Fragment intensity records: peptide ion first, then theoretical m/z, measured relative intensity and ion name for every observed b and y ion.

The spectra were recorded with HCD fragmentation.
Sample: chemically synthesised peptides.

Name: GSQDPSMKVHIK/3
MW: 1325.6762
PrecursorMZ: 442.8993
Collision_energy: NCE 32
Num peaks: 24
145.061 19 b2
147.113 19 y1
199.132 1 y3 2+
248.666 1 y4 2+
260.197 13 y2
273.119 1 b3
312.713 1 y5 2+
378.233 2 y6 2+
388.146 2 b4
397.256 12 y3
421.749 10 y7 2+
465.721 1 b9 2+
470.276 100 y8 2+
496.324 12 y4
527.789 15 y9 2+
534.251 1 b10 2+
590.793 1 b11 2+
591.819 3 y10 2+
624.419 11 y5
635.335 1 y11 2+
755.460 10 y6
842.492 13 y7
939.544 12 y8
1054.571 1 y9

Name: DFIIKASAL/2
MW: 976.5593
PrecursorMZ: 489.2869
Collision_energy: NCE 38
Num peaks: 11
132.102 40 y1
203.139 19 y2
263.103 100 b2
290.171 6 y3
361.208 7 y4
376.187 28 b3
489.303 90 y5
602.387 54 y6
688.403 5 b6
715.471 13 y7
775.435 2 b7

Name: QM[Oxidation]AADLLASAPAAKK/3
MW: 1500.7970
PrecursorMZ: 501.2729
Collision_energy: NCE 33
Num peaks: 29
147.113 12 y1
257.671 31 y5 2+
275.208 13 y2
276.101 5 b2
293.190 7 y6 2+
336.706 6 y7 2+
346.245 9 y3
347.138 2 b3
372.224 10 y8 2+
417.282 7 y4
418.175 3 b4
428.766 3 y9 2+
485.308 2 y10 2+
514.335 100 y5
533.202 20 b5
542.822 3 y11 2+
578.340 3 y12 2+
585.372 22 y6
613.859 7 y13 2+
646.286 69 b6
672.404 66 y7
678.353 3 b14 2+
687.376 1 y14 2+
743.441 70 y8
759.371 15 b7
830.408 2 b8
856.525 8 y9
969.609 1 y10
1084.636 1 y11

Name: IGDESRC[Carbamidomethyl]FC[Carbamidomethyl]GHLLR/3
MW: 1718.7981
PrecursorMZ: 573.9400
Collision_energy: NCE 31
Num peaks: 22
171.113 5 b2
175.119 8 y1
269.677 2 y4 2+
286.140 2 b3
288.203 2 y2
298.187 1 y5 2+
378.203 2 y6 2+
401.287 4 y3
451.737 2 y7 2+
538.346 3 y4
595.367 9 y5
609.803 2 y9 2+
653.319 11 y10 2+
660.266 2 b11 2+
716.808 2 b12 2+
717.840 14 y11 2+
755.398 6 y6
775.354 20 y12 2+
803.864 100 y13 2+
1062.497 1 y8
1182.467 1 b10
1432.610 1 b12